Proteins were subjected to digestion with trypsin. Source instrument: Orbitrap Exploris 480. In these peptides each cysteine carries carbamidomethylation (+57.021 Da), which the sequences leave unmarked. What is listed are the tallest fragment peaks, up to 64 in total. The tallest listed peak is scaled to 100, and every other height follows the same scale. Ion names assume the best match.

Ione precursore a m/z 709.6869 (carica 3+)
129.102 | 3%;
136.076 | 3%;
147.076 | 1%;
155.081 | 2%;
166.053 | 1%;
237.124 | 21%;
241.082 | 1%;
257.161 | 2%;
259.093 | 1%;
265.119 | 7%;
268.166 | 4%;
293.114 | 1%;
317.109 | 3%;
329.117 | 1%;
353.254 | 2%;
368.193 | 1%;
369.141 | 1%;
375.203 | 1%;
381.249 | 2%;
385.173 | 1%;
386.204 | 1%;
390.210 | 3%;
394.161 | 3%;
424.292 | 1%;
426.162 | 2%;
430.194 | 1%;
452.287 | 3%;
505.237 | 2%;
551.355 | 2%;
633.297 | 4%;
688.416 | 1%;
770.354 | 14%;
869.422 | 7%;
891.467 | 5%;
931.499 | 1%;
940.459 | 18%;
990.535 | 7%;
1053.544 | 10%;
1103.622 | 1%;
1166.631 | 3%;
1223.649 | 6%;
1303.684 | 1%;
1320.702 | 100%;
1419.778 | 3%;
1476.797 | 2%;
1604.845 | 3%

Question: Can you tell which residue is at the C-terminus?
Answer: Arginine (R).

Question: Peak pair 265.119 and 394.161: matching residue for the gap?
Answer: The residue mass of glutamate (E) is 129.043, which matches the gap of 129.042.

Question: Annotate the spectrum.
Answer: {"390.21": "y4", "505.24": "y5 +D", "633.30": "y6 +Q", "770.35": "y7 +H", "869.42": "y8 +V", "940.46": "y9 +A", "1053.54": "y10 +I", "1166.63": "y11 +L", "1223.65": "y12 +G", "1320.70": "y13 +P", "1419.78": "y14 +V", "1476.80": "y15 +G", "1604.85": "y17 +GA", "265.12": "b2 +TY", "394.16": "b3 +E", "1303.68": "y13-17", "237.12": "a2", "155.08": "internal PG", "241.08": "internal EE-18", "259.09": "internal EE", "268.17": "internal PGL", "293.11": "internal YE", "381.25": "internal PGLI", "452.29": "internal PGLIA", "551.36": "internal PGLIAV", "136.08": "Imm-Y"}

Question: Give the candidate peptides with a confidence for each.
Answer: TYEEGAGVPGLIAVHQDASGR
Probability correct: 99%

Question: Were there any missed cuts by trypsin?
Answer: None.

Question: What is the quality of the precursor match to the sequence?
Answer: m/z calculated: 709.6870. Resulting error: -0.2 ppm.

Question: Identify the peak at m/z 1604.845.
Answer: Peak at m/z 1604.845, assigned y17: the last 17 residues (GAGVPGLIAVHQDASGR), charge 1+.

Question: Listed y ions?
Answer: y4, y5, y6, y7, y8, y9, y10, y11, y12, y13, y14, y15 and y17.